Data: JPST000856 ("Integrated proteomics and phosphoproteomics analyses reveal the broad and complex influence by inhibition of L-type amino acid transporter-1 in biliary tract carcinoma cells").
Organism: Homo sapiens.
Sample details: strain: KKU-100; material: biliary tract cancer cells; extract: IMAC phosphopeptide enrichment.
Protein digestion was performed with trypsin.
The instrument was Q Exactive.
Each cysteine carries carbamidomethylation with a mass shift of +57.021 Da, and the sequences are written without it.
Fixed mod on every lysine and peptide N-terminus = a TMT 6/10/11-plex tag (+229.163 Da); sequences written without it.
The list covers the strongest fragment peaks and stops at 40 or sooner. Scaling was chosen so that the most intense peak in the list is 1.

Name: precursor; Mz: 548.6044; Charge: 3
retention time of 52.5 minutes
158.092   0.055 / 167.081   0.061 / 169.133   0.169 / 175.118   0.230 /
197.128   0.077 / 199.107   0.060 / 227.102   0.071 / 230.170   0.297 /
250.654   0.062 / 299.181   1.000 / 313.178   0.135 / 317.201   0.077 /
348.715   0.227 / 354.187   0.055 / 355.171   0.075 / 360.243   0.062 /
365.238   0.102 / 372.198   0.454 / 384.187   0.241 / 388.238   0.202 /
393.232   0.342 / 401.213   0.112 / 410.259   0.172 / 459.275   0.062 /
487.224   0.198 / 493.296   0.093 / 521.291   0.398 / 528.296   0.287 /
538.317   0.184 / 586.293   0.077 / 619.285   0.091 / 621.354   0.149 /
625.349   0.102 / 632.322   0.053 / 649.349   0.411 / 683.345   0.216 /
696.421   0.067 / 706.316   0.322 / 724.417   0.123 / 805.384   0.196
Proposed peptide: YQQNAEQYGGTR (probable)
Molecular formula: C67[13C]4H107N20[15N]O24
Monoisotopic mass: 1642.7902 Da
Precursor mass error: +0.7 ppm
Bonds covered: 4 of 11
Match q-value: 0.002
Organism: Homo sapiens
What each peak is:
158.092 y1-NH3
175.118 y1
230.170 intact tag
365.238 a1
372.198 y4-H2O
393.232 b1
493.296 a2
521.291 b2
621.354 a3
632.322 b3-NH3
649.349 b3